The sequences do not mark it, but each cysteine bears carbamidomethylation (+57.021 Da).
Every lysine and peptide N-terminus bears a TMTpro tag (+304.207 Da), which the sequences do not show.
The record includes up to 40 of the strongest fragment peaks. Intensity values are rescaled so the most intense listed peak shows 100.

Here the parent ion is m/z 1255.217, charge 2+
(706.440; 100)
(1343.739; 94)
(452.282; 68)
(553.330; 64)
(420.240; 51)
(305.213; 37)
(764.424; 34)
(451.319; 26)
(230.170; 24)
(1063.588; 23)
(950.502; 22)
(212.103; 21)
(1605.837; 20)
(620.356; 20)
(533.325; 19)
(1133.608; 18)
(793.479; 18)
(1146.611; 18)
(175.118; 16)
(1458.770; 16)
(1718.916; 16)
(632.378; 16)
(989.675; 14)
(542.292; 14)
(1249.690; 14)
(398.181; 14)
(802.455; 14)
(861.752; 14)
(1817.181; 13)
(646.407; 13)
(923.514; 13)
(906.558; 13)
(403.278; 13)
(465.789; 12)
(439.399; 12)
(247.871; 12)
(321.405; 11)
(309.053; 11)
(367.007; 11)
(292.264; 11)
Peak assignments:
451.319,y1
706.440,y4
452.282,b1
553.330,b2
764.424,b4
950.502,b5
1063.588,b6
1249.690,b8
632.378,b3-H2O
398.181,int(PNW)
305.213,whole tag
Leading candidate: FTPNWLSVLVDNLPGTK (confidence 99%)
PTMs: only the fixed ones | Calculated mass: 2508.4237 Da | Source protein: Tumor necrosis factor receptor superfamily member 11B (TNFRSF11B, O00300) | Protein positions: 215-231 | Neutral mass: 2508.419 Da

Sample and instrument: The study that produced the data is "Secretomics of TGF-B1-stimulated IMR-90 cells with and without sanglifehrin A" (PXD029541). Species sampled: Homo sapiens. Recorded for this sample: strain: IMR-90; material: lung fibroblast culture supernatant (secretome); method: TMT multiplexed, Orbitrap Fusion Lumos; extract: tryptic peptides. Protein digestion was performed with trypsin.